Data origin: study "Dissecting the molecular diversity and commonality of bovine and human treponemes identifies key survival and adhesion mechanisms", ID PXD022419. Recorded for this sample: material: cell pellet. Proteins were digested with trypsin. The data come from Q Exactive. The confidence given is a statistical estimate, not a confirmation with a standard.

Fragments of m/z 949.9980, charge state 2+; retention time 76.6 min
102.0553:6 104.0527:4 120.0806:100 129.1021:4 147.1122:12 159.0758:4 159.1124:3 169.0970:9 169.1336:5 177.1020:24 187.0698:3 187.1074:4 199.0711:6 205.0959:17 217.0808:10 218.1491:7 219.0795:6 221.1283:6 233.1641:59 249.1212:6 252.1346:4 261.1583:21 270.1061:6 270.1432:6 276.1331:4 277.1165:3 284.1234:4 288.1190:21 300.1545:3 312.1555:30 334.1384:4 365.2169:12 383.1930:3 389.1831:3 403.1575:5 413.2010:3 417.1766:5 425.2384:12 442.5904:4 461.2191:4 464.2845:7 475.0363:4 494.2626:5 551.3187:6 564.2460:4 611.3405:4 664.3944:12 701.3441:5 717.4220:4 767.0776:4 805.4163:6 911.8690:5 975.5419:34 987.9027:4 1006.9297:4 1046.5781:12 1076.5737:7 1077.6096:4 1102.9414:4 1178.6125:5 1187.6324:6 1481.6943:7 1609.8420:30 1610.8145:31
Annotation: y1+ (147.1122), y2+ (218.1491), y3+ (365.2169), y4+ (464.2845), y5+ (551.3187), y6+ (664.3944), y9+ (975.5419), b2+ (261.1583), y1-H2O+ (129.1021), y11-NH3+ (1187.6324), a2+ (233.1641), internal-AD-CO (159.0758), internal-SV-CO (159.1124), internal-SV-H2O (169.0970), internal-AD (187.0698), internal-SV (187.1074), internal-DT-H2O (199.0711), internal-DT (217.0808), internal-TF-CO (221.1283), internal-TF (249.1212), internal-ADT-H2O (270.1061), internal-FQ (276.1331), internal-ADT (288.1190), internal-IAD (300.1545), internal-PVD (312.1555), internal-TPVD (413.2010), internal-PVDL (425.2384), internal-PVDLSV (611.3405), F immonium (120.0806)
ID: FIADTFQTPVDLSVFAK
Posterior probability: 99%
Next best: none close
Modified residues: none
Theoretical neutral mass: 1897.9826 Da
Precursor error: -0.6 ppm
Share of listed intensity explained: 62%
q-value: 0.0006
Source protein: Uncharacterized protein (HMPREF9195_00343, A0AA87NT55)
Location: 28-44